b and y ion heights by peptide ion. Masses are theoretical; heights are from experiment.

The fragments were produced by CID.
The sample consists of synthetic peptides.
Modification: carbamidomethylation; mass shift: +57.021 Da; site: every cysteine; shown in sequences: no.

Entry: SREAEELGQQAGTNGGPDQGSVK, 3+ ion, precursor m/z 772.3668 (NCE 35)
```
246.181 : 5 = y(2)
333.213 : 5 = y(3)
365.690 : 8 = y(7)++
373.183 : 8 = b(3)
390.235 : 16 = y(4)
394.201 : 5 = y(8)++
408.198 : 8 = b(7)++
436.709 : 5 = b(8)++
444.220 : 8 = b(4)
479.733 : 8 = y(10)++
500.738 : 8 = b(9)++
518.293 : 16 = y(5)
530.257 : 14 = y(11)++
558.768 : 11 = y(12)++
564.768 : 30 = b(10)++
573.263 : 16 = b(5)
594.286 : 100 = y(13)++
600.286 : 76 = b(11)++
628.797 : 16 = b(12)++
633.320 : 3 = y(6)
658.315 : 24 = y(14)++
679.321 : 43 = b(13)++
702.305 : 14 = b(6)
722.345 : 14 = y(15)++
730.373 : 41 = y(7)
736.342 : 76 = b(14)++
750.856 : 41 = y(16)++
764.853 : 11 = b(15)++
787.394 : 35 = y(8)
793.364 : 22 = b(16)++
807.398 : 8 = y(17)++
815.389 : 43 = b(7)
841.890 : 3 = b(17)++
844.416 : 65 = y(9)
872.411 : 11 = b(8)
899.404 : 5 = b(18)++
958.459 : 32 = y(10)
963.433 : 24 = b(19)++
1000.469 : 22 = b(9)
1036.480 : 27 = y(21)++
1059.506 : 14 = y(11)
1084.994 : 14 = b(22)++
1116.528 : 46 = y(12)
1128.528 : 14 = b(10)
1187.565 : 24 = y(13)
1199.565 : 16 = b(11)
1256.587 : 5 = b(12)
1357.634 : 3 = b(13)
```

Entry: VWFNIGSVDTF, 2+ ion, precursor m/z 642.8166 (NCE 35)
```
267.134 : 5 = y(2)
286.155 : 8 = b(2)
382.161 : 8 = y(3)
433.223 : 9 = b(3)
481.229 : 6 = y(4)
547.266 : 17 = b(4)
568.261 : 8 = y(5)
625.283 : 100 = y(6)
660.350 : 52 = b(5)
717.372 : 6 = b(6)
738.367 : 20 = y(7)
804.404 : 6 = b(7)
852.410 : 13 = y(8)
903.472 : 9 = b(8)
1018.499 : 5 = b(9)
1119.547 : 7 = b(10)
```

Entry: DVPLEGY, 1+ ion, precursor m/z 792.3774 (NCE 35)
```
312.155 : 1 = b(3)
368.145 : 1 = y(3)
425.239 : 2 = b(4)
554.282 : 15 = b(5)
578.282 : 100 = y(5)
611.304 : 9 = b(6)
```

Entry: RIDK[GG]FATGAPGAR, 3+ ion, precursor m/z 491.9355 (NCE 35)
```
175.119 : 1 = y(1)
200.619 : 11 = y(4)++
236.137 : 1 = y(5)++
270.192 : 3 = b(2)
303.178 : 3 = y(3)
314.182 : 1 = b(4)++
315.172 : 11 = y(7)++
350.690 : 2 = y(8)++
385.219 : 10 = b(3)
387.716 : 14 = b(5)++
400.230 : 72 = y(4)
423.235 : 55 = b(6)++
424.225 : 2 = y(9)++
471.267 : 15 = y(5)
473.759 : 44 = b(7)++
502.270 : 3 = b(8)++
528.289 : 100 = y(6)
537.788 : 49 = b(9)++
545.294 : 2 = y(10)++
586.315 : 2 = b(10)++
614.825 : 1 = b(11)++
627.357 : 6 = b(4)
629.337 : 57 = y(7)
650.344 : 1 = b(12)++
700.374 : 10 = y(8)
774.426 : 7 = b(5)
845.463 : 10 = b(6)
847.442 : 1 = y(9)
```